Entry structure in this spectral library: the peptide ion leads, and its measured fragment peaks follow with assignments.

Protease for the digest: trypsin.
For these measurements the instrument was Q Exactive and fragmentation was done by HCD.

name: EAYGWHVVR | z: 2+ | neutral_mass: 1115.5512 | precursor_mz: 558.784
#m/z	intensità	assegnazione
110.071	17	immonium H
120.081	9
129.102	6
136.075	100	immonium Y
155.081	16
158.091	6	y1-NH3
159.091	36	immonium W
173.092	39	a2
175.119	65	y1
183.076	14	b2-H2O
201.087	23	b2
207.112	6
216.114	6	int GW-CO
237.134	7	int HV
244.108	5	int GW
255.660	27	y4^2
270.180	12
271.181	19
272.180	9
274.187	23	y2
340.186	8	y5-NH3^2
346.138	12	b3-H2O
348.699	11	y5^2
373.255	40	y3
377.210	19	y6^2
381.167	8	int GWH
384.262	6
385.262	8
403.159	5	b4-H2O
458.741	25	y7^2
480.232	6	int GWHV
493.288	6	y4-NH3
494.261	6	y8^2
510.314	80	y4
541.354	11
549.777	15	precursor-H2O^2
696.392	25	y5
726.295	6	b6-H2O
753.414	77	y6
916.477	36	y7
Confidence: confident, 99%

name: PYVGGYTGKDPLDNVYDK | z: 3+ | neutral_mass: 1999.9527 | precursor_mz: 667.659
#m/z	intensità	assegnazione
110.072	21
114.128	15
120.081	14
129.102	47	y1-H2O
130.086	13	y1-NH3
133.061	8
136.075	53	immonium Y
147.112	22	y1
167.055	10
175.118	9
186.123	15	int GK
214.119	9	int NV
225.042	11
233.128	100	a2
235.143	10
239.095	12
261.123	56	b2
262.140	18	y2
285.009	10
355.068	14
359.028	59
402.196	8	int TGKD
404.201	26
425.200	19	y3
429.085	8
453.736	20
539.279	10	int PLDNV
638.314	22	y5
679.302	12
753.343	12	y6
778.367	12
779.358	12
807.390	14
821.387	13	y15^2
866.433	8	y7
870.911	13	y16^2
906.462	12
952.448	9	y17^2
963.476	43	y8
1078.502	11	y9
Confidence: confident, 99%